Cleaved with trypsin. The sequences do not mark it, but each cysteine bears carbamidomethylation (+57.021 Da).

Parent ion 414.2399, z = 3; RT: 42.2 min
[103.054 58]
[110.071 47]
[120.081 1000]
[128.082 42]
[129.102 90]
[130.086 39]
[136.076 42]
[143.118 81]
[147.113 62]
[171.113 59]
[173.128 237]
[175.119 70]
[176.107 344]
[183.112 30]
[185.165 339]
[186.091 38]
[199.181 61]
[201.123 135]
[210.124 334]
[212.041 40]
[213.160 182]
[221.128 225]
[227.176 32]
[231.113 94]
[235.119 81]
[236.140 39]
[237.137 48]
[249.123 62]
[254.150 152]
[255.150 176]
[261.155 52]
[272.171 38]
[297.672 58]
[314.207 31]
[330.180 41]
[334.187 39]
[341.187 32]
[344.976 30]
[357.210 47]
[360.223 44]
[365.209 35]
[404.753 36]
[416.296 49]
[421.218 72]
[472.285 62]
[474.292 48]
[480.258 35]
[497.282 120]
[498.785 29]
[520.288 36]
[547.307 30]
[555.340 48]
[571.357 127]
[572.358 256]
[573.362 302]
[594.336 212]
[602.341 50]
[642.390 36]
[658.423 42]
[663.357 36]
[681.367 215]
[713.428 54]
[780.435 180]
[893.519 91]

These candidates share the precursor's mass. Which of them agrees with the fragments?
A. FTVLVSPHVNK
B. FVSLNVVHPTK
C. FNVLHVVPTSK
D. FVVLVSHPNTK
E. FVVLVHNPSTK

The answer is A, FTVLVSPHVNK.

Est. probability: 99%
What each peak is: 147.113 y1+, 261.155 y2+, 360.223 y3+, 497.282 y4+, 594.336 y5+, 297.672 y5++, 681.367 y6+, 341.187 y6++, 780.435 y7+, 893.519 y8+, 249.123 b2+, 129.102 y1-H2O+, 130.086 y1-NH3+, 480.258 y4-NH3+, 663.357 y6-H2O+, 231.113 b2-H2O+, 330.180 b3-H2O+, 221.128 a2+, 314.207 int. TVL, 334.187 int. PHV, 421.218 int. VSPH, 110.071 imm. H, 120.081 imm. F